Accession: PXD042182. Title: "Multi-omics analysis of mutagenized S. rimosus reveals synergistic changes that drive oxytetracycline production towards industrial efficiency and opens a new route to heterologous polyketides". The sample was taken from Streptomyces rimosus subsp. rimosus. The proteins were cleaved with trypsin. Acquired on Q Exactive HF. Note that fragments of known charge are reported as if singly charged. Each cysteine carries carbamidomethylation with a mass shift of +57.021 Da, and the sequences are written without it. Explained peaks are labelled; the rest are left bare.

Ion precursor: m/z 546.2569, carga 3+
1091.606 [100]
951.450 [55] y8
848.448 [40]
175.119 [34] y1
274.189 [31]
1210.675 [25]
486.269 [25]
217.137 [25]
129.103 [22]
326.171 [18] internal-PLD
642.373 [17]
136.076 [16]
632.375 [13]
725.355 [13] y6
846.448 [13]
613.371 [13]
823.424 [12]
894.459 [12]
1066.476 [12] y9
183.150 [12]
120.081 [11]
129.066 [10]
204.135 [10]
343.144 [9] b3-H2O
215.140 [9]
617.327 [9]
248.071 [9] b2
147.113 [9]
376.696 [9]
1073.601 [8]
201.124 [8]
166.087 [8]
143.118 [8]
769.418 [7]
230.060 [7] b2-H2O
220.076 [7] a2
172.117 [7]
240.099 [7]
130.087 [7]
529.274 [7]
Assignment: CSLPLDPEGHVCPR
Probability: 90%
Mass error: -0.5 ppm | Intensity explained: 24% | Cleavages seen: 5 of 13 | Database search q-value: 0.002 | Protein: DUF3090 domain-containing protein (SRIMR7_33215, A0ABY3Z9N3) | Residues: 175-188 | Species: Streptomyces rimosus | Neutral mass: 1635.749 Da | Specificity: one end was not made by the enzyme